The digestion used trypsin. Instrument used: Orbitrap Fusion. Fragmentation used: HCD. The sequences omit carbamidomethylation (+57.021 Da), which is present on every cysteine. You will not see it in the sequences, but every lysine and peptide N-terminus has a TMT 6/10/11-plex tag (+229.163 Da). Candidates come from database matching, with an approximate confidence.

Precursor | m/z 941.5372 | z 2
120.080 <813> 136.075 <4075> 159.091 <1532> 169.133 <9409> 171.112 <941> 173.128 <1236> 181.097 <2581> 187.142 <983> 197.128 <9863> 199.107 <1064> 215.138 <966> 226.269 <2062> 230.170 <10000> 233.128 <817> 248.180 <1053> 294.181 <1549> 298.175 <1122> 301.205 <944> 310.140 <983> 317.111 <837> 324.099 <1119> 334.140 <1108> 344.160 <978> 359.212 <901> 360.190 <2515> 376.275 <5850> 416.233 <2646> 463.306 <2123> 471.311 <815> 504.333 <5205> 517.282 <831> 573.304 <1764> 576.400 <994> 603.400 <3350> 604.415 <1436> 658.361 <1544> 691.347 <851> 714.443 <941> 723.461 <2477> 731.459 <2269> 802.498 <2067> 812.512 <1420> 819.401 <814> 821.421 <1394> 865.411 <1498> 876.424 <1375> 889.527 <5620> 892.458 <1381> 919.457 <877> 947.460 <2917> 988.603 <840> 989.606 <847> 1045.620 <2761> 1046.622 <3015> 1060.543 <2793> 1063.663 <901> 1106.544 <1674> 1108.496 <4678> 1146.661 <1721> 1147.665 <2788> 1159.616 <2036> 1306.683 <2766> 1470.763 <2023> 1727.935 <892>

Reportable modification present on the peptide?
No reportable modification.

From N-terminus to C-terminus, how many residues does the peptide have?
It has 14 residues.

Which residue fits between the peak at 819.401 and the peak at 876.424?
It works out to 57.023, which fits glycine (G) (residue mass 57.021).

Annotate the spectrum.
y1+	376.275
y2+	463.306
y4+	723.461
y8+	1063.663
b1+	301.205
b2+	416.233
b3+	517.282
b5+	691.347
b6+	819.401
b7+	876.424
b8+	947.460
b9+	1060.543
b10+	1159.616
b11+	1306.683
imm. F	120.080
whole tag	230.170

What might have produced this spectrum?
ADTSSQGALVFLSK
ID confidence: almost certain

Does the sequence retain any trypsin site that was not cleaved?
None.

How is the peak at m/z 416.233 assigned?
At m/z 416.233: b2+, corresponding to the first 2 residues (AD), charge 1+.

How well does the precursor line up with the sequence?
The error is -0.8 ppm relative to the theoretical m/z of 941.5379.